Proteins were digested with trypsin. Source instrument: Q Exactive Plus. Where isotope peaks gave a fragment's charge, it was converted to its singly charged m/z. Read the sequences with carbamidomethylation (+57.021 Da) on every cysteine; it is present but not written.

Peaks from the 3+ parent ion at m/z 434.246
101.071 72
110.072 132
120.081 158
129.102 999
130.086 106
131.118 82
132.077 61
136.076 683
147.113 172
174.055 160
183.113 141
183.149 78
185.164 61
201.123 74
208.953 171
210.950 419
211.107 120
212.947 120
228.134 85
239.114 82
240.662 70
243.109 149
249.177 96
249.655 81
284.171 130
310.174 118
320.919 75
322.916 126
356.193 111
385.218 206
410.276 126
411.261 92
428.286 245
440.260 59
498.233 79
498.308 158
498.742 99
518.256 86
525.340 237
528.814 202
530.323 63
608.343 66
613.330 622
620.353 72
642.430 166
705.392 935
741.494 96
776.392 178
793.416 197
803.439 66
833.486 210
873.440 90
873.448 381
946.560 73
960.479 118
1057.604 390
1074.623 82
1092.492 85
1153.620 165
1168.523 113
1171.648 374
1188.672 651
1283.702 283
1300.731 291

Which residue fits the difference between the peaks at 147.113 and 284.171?
They sit 137.058 apart, and that matches histidine (H) (residue mass 137.059).

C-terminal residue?
That is lysine (K).

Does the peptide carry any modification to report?
No, none.

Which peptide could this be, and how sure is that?
KVLSPYDLTHK
Probability correct: 0.99

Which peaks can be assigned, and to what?
- 110.072: immonium H
- 129.102: y1-H2O
- 130.086: y1-NH3
- 136.076: immonium Y
- 147.113: y1
- 249.655: y4++
- 284.171: y2
- 385.218: y3
- 410.276: b4-H2O
- 411.261: b4-NH3
- 428.286: b4
- 525.340: b5
- 613.330: y5
- 776.392: y6
- 873.448: y7
- 960.479: y8
- 1300.731: prec

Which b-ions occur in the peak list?
b4 and b5.

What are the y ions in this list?
y1, y2, y3, y4, y5, y6, y7 and y8.

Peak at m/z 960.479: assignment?
m/z: 960.479 | Ion: y8 | Description: the last 8 residues (SPYDLTHK), charge 1+